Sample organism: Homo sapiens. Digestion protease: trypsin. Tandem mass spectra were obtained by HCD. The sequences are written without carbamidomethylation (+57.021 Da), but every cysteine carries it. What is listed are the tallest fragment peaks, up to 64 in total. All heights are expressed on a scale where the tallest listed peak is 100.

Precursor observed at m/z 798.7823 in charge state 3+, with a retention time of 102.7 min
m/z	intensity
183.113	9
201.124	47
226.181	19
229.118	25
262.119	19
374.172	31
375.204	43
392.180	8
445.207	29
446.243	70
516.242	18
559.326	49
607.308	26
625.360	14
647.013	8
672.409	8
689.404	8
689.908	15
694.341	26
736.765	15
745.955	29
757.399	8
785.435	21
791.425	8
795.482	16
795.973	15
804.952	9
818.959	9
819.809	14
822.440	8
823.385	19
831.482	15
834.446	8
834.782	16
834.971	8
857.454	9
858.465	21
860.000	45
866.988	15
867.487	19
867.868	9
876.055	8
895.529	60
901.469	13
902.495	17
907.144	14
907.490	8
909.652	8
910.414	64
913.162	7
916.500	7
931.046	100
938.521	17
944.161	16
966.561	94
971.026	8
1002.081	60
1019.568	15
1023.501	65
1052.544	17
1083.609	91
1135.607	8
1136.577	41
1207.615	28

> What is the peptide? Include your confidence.
EVYAAAAEVLGLILRYVMERK
Chance of being right: 99%

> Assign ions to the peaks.
a(2) 201.124 | b(2) 229.118 | b(3)-H2O 374.172 | b(3) 392.180 | b(4)-H2O 445.207 | b(5)-H2O 516.242 | y(11)++ 689.404 | y(12)++ 745.955 | y(13)++ 795.482 | b(16)-NH3++ 858.465 | y(14)++ 860.000 | b(16)++ 866.988 | b(16)++ isotope 867.487 | y(15)++ 895.529 | y(16)++ 931.046 | y(17)++ 966.561 | y(18)++ 1002.081 | y(19)++ 1083.609

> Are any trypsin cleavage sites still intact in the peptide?
Missed after R15 and R20; count 2.

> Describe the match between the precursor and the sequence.
m/z (calc) = 798.7786; error = +4.6 ppm.